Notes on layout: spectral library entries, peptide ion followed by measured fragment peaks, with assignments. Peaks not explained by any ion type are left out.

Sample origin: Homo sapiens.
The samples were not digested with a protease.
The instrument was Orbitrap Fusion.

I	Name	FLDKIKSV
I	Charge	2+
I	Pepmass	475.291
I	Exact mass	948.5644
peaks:
84.081=45 [imm. K-NH3] 86.096=99 [imm. L/I]
118.086=26 [y1+] 120.080=385 [imm. F]
205.119=18 [y2+] 233.165=84 [a2+]
244.130=27 [b4-NH3++] 261.160=24 [b2+]
333.215=23 [y3+] 357.214=21 [int(LDK)]
470.298=13 [int(LDKI)] 574.396=15 [y5+]
617.369=19 [b5+] 689.420=78 [y6+]
745.456=11 [b6+] 802.508=32 [y7+]
832.496=14 [b7+] 949.575=1000 [precursor+]
END
P(correct): 0.99